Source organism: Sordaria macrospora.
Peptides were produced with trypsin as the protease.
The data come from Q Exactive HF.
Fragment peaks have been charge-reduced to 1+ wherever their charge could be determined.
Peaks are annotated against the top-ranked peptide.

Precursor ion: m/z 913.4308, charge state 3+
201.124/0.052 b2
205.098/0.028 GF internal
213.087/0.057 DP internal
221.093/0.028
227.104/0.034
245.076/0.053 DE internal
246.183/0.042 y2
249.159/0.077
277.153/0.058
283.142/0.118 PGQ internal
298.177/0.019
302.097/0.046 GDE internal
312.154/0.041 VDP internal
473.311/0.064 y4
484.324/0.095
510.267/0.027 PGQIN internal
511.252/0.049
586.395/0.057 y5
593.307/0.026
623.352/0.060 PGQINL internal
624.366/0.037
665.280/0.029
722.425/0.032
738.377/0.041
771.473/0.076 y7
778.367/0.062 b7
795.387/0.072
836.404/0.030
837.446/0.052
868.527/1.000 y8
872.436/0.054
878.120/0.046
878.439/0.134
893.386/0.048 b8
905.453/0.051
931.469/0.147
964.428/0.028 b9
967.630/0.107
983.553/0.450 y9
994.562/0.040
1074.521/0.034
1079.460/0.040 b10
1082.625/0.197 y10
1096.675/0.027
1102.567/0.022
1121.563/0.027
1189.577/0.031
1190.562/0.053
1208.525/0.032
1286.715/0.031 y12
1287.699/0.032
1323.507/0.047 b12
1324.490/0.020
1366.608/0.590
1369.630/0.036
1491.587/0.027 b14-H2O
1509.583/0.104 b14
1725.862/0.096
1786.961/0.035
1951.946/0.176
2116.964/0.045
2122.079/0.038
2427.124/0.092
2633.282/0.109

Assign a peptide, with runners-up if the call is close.
ISIGDEYDADEDEGFVDPGQINLVK
Match probability: 99%

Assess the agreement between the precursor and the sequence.
Computed m/z 913.4275, giving +3.6 ppm error.

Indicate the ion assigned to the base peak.
You are looking at y8 at m/z 868.527, which corresponds to the last 8 residues (PGQINLVK), charge 1+.

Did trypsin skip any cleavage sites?
The peptide contains none.